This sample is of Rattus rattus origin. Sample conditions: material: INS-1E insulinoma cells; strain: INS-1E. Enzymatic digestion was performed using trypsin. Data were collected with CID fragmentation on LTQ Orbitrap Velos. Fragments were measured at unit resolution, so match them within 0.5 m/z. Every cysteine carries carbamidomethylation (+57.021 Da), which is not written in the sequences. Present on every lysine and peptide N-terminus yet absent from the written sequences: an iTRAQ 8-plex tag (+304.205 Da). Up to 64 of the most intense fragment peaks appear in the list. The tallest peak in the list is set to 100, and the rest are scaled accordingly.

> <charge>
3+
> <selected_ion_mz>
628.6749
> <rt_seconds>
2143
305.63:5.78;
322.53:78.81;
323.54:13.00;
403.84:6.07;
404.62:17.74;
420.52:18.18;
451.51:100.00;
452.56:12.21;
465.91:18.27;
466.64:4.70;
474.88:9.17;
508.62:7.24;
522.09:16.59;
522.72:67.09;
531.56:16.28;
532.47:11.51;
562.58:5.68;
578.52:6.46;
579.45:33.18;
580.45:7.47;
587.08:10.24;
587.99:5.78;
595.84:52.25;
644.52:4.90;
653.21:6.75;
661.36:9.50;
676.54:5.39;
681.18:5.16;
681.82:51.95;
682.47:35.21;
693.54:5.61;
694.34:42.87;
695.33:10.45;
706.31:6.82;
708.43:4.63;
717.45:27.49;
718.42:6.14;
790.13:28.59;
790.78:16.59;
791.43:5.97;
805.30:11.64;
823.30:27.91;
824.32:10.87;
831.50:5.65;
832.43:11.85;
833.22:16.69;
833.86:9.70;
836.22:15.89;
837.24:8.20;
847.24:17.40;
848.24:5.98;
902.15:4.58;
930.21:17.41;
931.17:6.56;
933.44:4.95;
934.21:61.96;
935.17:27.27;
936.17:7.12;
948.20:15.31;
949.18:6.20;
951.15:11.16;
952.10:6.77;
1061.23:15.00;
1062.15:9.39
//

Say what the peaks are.
y1+ +K (451.51), y3+ +GA (579.45), y4+ +D (694.34), y5+ +E (823.30), b3+ +VQE (661.36), b5+ +GE (847.24), b6+ +T (948.20), b6++ (474.88), b7++ +I (531.56), b8++ +E (595.84), b9++ +D (653.21), b10++ +G (681.82), b11++ +A (717.45), y5-H2O+ (805.30), b6-H2O++ (465.91), b11-H2O++ (708.43), y2+ or b7-H2O++ (522.09), y1+ 13C (452.56), y3+ 13C (580.45), y4+ 13C (695.33), y5+ 13C (824.32), b5+ 13C (848.24), b6+ 13C (949.18)

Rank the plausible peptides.
VQEGETIEDGAK
ID confidence: 0.99

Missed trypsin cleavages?
Zero.

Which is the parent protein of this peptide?
Oxidized purine nucleoside triphosphate hydrolase (Nudt1, P53369, Rattus norvegicus), residues 39 to 50.

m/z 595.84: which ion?
The peak at m/z 595.84 is assigned to b8++, which represents the first 8 residues (VQEGETIE), charge 2+.